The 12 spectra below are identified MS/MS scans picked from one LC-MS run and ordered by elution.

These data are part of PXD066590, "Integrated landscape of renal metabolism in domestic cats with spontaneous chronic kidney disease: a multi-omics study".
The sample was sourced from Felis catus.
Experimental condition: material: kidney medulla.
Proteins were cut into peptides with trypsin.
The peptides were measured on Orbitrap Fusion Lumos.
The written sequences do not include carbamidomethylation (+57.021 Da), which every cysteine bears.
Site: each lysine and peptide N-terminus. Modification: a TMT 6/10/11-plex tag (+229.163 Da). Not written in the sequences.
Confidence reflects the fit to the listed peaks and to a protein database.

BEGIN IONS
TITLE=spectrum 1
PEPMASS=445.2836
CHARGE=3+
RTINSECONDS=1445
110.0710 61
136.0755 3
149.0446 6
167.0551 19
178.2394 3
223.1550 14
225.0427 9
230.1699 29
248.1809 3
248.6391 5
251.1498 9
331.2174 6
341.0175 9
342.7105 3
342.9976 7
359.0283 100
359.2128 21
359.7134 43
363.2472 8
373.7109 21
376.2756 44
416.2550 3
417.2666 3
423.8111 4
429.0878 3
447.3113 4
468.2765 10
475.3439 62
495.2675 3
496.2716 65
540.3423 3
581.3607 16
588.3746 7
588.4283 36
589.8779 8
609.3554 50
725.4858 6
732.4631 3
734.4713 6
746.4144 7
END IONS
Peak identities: 376.2756 (y(1)), 475.3439 (y(2)), 588.4283 (y(3)), 725.4858 (y(4)), 363.2472 (y(4)^2), 359.2128 (b(1)), 496.2716 (b(2)), 248.6391 (b(2)^2), 609.3554 (b(3)), 746.4144 (b(4)), 373.7109 (b(4)^2), 331.2174 (a(1)), 468.2765 (a(2)), 581.3607 (a(3)), 223.1550 (int(HL-28)), 251.1498 (int(HL)), 110.0710 (immonium H), 230.1699 (cleaved tag)
Ranking:
* EHLHIVK (0.99)
Intensity explained: 65%; Taxon: Felis catus

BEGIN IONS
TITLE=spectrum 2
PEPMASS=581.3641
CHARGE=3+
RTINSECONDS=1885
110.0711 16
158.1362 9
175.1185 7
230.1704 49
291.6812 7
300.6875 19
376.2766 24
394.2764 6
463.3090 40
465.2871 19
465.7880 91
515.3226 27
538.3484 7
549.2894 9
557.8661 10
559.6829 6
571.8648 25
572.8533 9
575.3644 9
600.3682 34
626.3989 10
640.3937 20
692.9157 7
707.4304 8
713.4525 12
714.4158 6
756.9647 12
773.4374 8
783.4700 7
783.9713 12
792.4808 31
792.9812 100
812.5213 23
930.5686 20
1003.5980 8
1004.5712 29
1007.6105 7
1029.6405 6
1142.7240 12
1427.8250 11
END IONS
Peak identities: 376.2766 (y(1)), 463.3090 (y(2)), 600.3682 (y(3)), 300.6875 (y(3)^2), 713.4525 (y(4)), 812.5213 (y(5)), 707.4304 (y(8)^2), 930.5686 (b(4)), 465.7880 (b(4)^2), 1029.6405 (b(5)), 515.3226 (b(5)^2), 1142.7240 (b(6)), 571.8648 (b(6)^2), 640.3937 (b(7)^2), 291.6812 (y(3)-18^2), 575.3644 (precursor-18^3), 110.0711 (immonium H), 230.1704 (cleaved tag)
Ranking:
* VKEDVLHSK (0.99)
Intensity explained: 57%; Taxon: Felis catus

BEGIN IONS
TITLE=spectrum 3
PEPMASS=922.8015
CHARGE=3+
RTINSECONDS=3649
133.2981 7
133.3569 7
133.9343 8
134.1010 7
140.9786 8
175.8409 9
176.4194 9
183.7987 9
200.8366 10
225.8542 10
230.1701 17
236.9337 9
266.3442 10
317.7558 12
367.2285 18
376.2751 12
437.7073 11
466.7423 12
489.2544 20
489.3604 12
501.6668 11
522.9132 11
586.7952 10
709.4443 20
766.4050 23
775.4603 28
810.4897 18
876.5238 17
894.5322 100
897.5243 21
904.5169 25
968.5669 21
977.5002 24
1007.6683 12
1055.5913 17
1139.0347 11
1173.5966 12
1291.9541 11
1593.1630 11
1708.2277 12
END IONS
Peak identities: 376.2751 (y(1)), 489.3604 (y(2)), 709.4443 (y(4)), 810.4897 (y(5)), 897.5243 (y(6)), 968.5669 (y(7)), 1055.5913 (y(8)), 367.2285 (b(1)), 766.4050 (b(5)), 977.5002 (b(7)), 489.2544 (b(7)^2), 230.1701 (cleaved tag)
Ranking:
* HPSTNPNPGYCGSLSASTGYLK (0.90)
Intensity explained: 35%; Taxon: Felis catus

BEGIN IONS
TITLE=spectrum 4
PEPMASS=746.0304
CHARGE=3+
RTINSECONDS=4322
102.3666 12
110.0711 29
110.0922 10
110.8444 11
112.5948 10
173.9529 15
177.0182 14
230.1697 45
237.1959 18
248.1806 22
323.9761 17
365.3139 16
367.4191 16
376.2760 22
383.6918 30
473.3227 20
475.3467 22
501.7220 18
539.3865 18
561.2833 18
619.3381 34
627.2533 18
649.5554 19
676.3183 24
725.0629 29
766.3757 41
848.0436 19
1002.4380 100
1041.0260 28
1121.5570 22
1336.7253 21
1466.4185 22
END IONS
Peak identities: 676.3183 (y(5)), 1002.4380 (y(8)), 501.7220 (y(8)^2), 619.3381 (b(3)), 766.3757 (b(4)), 1121.5570 (b(7)), 627.2533 (int(PNDYH)), 110.0711 (immonium H), 230.1697 (cleaved tag)
Ranking:
* FNQM(ox)LNQIPNDYHSNR (0.90)
Intensity explained: 44%; Taxon: Felis catus

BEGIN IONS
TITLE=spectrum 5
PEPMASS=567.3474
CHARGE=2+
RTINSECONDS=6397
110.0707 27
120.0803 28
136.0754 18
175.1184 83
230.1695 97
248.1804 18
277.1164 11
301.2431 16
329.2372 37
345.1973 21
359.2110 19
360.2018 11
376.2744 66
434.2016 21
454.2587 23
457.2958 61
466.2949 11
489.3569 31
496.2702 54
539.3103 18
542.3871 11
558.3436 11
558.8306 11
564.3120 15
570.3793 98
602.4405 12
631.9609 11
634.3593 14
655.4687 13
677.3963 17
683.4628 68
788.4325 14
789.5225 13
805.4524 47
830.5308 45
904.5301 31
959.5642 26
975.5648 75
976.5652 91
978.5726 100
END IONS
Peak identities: 175.1184 (y(1)), 564.3120 (y(4)), 677.3963 (y(5)), 805.4524 (y(6)), 329.2372 (b(1)), 457.2958 (b(2)), 570.3793 (b(3)), 683.4628 (b(4)), 830.5308 (b(5)), 959.5642 (b(6)), 434.2016 (y(3)-17), 788.4325 (y(6)-17), 301.2431 (a(1)), 542.3871 (a(3)), 655.4687 (a(4)), 558.3436 (precursor-18^2), 558.8306 (precursor-17^2), 277.1164 (int(FE)), 120.0803 (immonium F), 230.1695 (cleaved tag)
Ranking:
* VQLIFER (0.99)
Intensity explained: 52%; Taxon: Felis catus

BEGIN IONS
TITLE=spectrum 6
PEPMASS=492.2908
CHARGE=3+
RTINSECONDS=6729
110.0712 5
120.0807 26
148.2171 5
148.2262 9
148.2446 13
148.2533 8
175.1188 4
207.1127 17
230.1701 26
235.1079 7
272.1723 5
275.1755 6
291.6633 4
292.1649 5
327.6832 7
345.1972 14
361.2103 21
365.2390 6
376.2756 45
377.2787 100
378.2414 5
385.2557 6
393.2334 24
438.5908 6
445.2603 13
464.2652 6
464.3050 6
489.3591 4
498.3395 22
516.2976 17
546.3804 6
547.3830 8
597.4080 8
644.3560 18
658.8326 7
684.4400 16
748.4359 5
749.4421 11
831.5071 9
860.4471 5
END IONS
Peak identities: 175.1188 (y(1)), 272.1723 (y(2)), 385.2557 (y(3)), 498.3395 (y(4)), 597.4080 (y(5)), 684.4400 (y(6)), 831.5071 (y(7)), 445.2603 (b(2)), 516.2976 (b(3)), 644.3560 (b(4)), 860.4471 (b(6)-18), 120.0807 (immonium F), 230.1701 (cleaved tag)
Ranking:
* NTAQFSVLLPR (0.99)
Intensity explained: 33%; Taxon: Felis catus

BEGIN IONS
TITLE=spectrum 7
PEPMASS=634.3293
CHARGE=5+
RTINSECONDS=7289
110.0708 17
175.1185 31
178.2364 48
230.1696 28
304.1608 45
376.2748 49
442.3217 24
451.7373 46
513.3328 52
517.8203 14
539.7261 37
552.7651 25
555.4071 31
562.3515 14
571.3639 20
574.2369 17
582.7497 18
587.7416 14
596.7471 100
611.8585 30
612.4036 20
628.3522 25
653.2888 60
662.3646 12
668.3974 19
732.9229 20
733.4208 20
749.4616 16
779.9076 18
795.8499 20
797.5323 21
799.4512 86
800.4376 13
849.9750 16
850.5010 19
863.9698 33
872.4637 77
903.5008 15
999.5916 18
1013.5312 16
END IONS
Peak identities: 376.2748 (y(1)), 513.3328 (y(2)), 612.4036 (y(3)), 749.4616 (y(4)), 850.5010 (y(5)), 517.8203 (y(7)^2), 611.8585 (y(9)^2), 668.3974 (y(10)^2), 732.9229 (y(11)^2), 539.7261 (b(7)^2), 596.7471 (b(8)^2), 653.2888 (b(9)^2), 795.8499 (b(12)^2), 587.7416 (b(8)-18^2), 110.0708 (immonium H), 230.1696 (cleaved tag), 733.4208 (y(11)^2 iso1)
Ranking:
* M(ox)HDYDGNNLLDGLELSTAITHVHK (0.99)
Intensity explained: 44%

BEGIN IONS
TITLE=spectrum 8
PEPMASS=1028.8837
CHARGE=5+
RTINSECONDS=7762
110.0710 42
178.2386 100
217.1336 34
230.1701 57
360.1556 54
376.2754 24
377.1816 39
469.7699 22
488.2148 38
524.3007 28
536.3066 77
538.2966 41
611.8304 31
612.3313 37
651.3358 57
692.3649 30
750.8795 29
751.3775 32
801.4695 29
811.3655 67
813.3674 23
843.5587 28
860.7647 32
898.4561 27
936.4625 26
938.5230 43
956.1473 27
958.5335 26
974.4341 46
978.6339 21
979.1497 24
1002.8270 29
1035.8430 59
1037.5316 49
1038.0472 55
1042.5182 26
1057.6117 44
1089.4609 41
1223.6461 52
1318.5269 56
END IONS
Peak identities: 376.2754 (y(1)), 536.3066 (y(2)), 651.3358 (y(3)), 811.3655 (y(4)), 974.4341 (y(5)), 1089.4609 (y(6)), 1318.5269 (y(8)), 801.4695 (b(6)), 938.5230 (b(7)), 469.7699 (b(7)^2), 538.2966 (b(8)^2), 611.8304 (b(9)^2), 750.8795 (b(11)^2), 1037.5316 (b(14)^2), 936.4625 (b(20)^3), 360.1556 (int(PFD)), 488.2148 (int(PFDQ)), 110.0710 (immonium H), 230.1701 (cleaved tag), 612.3313 (b(9)^2 iso1), 751.3775 (b(11)^2 iso1)
Ranking:
* GVSLTNHHFYDESKPFTCLDGSATIPFDQVNDDYCDCK (0.90)
Intensity explained: 56%; Taxon: Felis catus

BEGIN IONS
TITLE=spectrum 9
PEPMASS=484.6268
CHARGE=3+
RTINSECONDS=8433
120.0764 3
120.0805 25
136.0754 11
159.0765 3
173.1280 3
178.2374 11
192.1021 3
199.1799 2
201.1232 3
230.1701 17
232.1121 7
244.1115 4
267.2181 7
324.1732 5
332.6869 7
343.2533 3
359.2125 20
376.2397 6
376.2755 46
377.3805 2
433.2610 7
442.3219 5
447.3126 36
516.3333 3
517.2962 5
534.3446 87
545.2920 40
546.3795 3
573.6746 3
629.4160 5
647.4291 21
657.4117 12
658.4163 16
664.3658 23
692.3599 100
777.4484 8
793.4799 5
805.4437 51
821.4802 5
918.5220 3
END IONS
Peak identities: 376.2755 (y(1)), 447.3126 (y(2)), 534.3446 (y(3)), 647.4291 (y(4)), 359.2125 (b(1)), 545.2920 (b(2)), 692.3599 (b(3)), 805.4437 (b(4)), 918.5220 (b(5)), 516.3333 (y(3)-18), 629.4160 (y(4)-18), 517.2962 (a(2)), 664.3658 (a(3)), 777.4484 (a(4)), 159.0765 (int(SA)), 173.1280 (int(LS-28)), 201.1232 (int(LS)), 120.0805 (immonium F), 230.1701 (cleaved tag)
Ranking:
* EWFLLSAK (0.99)
Intensity explained: 80%; Taxon: Felis catus

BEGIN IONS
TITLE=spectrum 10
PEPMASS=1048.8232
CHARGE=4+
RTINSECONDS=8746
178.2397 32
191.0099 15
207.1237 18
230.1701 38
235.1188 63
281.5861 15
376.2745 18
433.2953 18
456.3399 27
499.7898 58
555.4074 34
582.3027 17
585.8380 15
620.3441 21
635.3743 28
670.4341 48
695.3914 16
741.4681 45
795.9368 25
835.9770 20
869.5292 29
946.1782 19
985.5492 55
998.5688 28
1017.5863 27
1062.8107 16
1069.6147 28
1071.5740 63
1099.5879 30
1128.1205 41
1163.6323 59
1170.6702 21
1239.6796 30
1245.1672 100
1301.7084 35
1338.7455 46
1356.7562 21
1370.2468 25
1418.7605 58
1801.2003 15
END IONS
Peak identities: 376.2745 (y(1)), 433.2953 (y(2)), 635.3743 (y(4)), 1017.5863 (y(8)), 835.9770 (y(14)^2), 985.5492 (y(17)^2), 1071.5740 (y(19)^2), 1128.1205 (y(20)^2), 1163.6323 (y(21)^2), 1245.1672 (y(22)^2), 1301.7084 (y(23)^2), 1370.2468 (y(24)^2), 1418.7605 (y(25)^2), 946.1782 (y(25)^3), 456.3399 (b(2)), 555.4074 (b(3)), 670.4341 (b(4)), 741.4681 (b(5)), 869.5292 (b(6)), 998.5688 (b(7)), 1069.6147 (b(8)), 1170.6702 (b(9)), 1356.7562 (b(11)), 795.9368 (b(13)^2), 1239.6796 (b(10)-18), 1338.7455 (b(11)-18), 207.1237 (int(PH-28)), 235.1188 (int(PH)), 582.3027 (int(PHIYA)), 695.3914 (int(PHIYAI)), 230.1701 (cleaved tag)
Ranking:
* ILVDAQEATSVPHIYAIGDVAEGRPELTPTAIMAGK (0.99)
Intensity explained: 84%; Taxon: Felis catus

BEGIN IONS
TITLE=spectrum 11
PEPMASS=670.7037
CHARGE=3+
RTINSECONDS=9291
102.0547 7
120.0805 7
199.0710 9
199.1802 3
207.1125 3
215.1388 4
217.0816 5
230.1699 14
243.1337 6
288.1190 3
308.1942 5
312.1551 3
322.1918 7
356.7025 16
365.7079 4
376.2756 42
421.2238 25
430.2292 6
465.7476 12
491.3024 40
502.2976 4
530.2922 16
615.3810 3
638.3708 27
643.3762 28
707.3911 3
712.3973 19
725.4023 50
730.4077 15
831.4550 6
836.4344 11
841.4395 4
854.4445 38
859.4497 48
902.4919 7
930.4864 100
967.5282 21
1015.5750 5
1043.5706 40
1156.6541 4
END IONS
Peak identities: 376.2756 (y(1)), 491.3024 (y(2)), 638.3708 (y(3)), 725.4023 (y(4)), 854.4445 (y(5)), 967.5282 (y(6)), 530.2922 (b(3)), 643.3762 (b(4)), 730.4077 (b(5)), 859.4497 (b(6)), 930.4864 (b(7)), 1043.5706 (b(8)), 1156.6541 (b(9)), 707.3911 (y(4)-18), 836.4344 (y(5)-18), 712.3973 (b(5)-18), 841.4395 (b(6)-18), 502.2976 (a(3)), 615.3810 (a(4)), 831.4550 (a(6)), 902.4919 (a(7)), 1015.5750 (a(8)), 199.0710 (int(SE-18)), 215.1388 (int(IE-28)), 217.0816 (int(SE)), 243.1337 (int(IE)), 288.1190 (int(SEA)), 102.0547 (immonium E), 120.0805 (immonium F), 230.1699 (cleaved tag)
Ranking:
* GGWLSEAIIESFDK (0.99)
Intensity explained: 88%; Taxon: Felis catus

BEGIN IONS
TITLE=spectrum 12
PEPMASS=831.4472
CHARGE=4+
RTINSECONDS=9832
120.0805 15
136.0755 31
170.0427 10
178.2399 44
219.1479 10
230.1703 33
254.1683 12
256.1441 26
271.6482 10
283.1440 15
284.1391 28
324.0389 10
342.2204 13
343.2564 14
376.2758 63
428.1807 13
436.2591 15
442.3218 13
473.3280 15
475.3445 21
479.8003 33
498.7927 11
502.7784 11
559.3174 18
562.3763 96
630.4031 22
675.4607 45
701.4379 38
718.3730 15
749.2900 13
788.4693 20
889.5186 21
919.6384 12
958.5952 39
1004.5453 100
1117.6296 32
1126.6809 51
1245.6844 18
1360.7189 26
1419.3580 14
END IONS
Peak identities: 376.2758 (y(1)), 475.3445 (y(2)), 562.3763 (y(3)), 675.4607 (y(4)), 958.5952 (y(6)), 479.8003 (y(6)^2), 1126.6809 (y(8)), 343.2564 (b(1)), 442.3218 (b(2)), 630.4031 (b(4)), 701.4379 (b(5)), 788.4693 (b(6)), 889.5186 (b(7)), 1004.5453 (b(8)), 1117.6296 (b(9)), 1245.6844 (b(10)), 1360.7189 (b(11)), 256.1441 (int(PW-28)), 284.1391 (int(PW)), 428.1807 (int(YTY)), 120.0805 (immonium F), 136.0755 (immonium Y), 230.1703 (cleaved tag)
Ranking:
* IVTSASTDLQDYTYYFVPAPWLSVK (0.99)
Intensity explained: 76%; Taxon: Felis catus